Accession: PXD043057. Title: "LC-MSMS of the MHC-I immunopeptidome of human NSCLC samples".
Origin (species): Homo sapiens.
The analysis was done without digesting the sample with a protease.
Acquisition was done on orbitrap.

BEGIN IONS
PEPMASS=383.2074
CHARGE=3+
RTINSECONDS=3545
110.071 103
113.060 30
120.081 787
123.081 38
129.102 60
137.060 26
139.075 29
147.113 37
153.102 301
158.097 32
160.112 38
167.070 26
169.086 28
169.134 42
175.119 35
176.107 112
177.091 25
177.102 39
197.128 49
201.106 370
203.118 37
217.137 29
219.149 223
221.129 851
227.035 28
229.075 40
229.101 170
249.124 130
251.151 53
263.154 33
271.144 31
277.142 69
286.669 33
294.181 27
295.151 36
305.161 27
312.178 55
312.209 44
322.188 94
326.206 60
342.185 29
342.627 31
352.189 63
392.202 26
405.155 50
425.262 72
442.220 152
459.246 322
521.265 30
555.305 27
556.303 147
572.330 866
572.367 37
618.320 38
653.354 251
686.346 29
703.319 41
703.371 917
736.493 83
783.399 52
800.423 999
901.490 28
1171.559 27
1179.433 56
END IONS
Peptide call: TFVPMLHRF [almost certain]
Modifications: none | Calculated mass: 1146.6008 Da | Share of listed intensity explained: 72% | Bonds covered: 6 of 8 | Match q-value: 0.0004 | Source protein: Sphingosine-1-phosphate phosphatase 2 (SGPP2, Q8IWX5) | Protein's organism: Homo sapiens | Order not shown by the fragments: T1-F2, R8-F9
Fragment annotation: y2 (322.188), y3 (459.246), y4 (572.330), y4++ (286.669), y5 (703.371), y5++ (352.189), y6 (800.423), b2 (249.124), y2-NH3 (305.161), y3-NH3 (442.220), y4-NH3 (555.305), y5-NH3 (686.346), y6-NH3 (783.399), y6-NH3++ (392.202), a2 (221.129), int. VP-CO (169.134), int. VP (197.128), int. PM-CO (201.106), int. PM (229.101), int. LH (251.151), int. PML (342.185), imm H (110.071), imm F (120.081)